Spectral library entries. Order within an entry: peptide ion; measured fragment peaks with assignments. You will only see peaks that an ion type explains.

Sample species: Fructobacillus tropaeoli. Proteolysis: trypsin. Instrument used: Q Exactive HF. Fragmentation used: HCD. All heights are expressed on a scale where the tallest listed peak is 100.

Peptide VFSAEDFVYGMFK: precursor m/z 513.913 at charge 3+
• 72.08(100) [V immonium]
• 120.08(67) [F immonium]
• 136.08(31) [Y immonium]
• 294.18(15) [y2]
• 645.30(15) [y5]
• 219.15(12) [a2]
• 482.24(11) [y4]
• 129.10(10) [y1-H2O]
• 147.11(10) [y1]
• 104.05(9) [M immonium]
• 84.08(7) [K-NH3 immonium]
• 247.14(6) [b2]
• 159.08(6) [int SA]
• 221.09(5) [int YG]
• 131.08(5) [int SA-CO]
• 403.14(5) [int SAED]
• 130.09(5) [y1-NH3]
• 352.13(4) [int YGM]
• 425.22(4) [y3]
• 88.04(4) [D immonium]
• 84.04(3) [E-H2O immonium]
• 235.11(3) [int FS]
• 60.05(3) [S immonium]
• 263.10(3) [int DF]
• 207.11(3) [int FS-CO]
• 102.06(3) [E immonium]
• 276.17(3) [y2-H2O]
• 435.18(2) [int FSAE]
Match confidence: 99%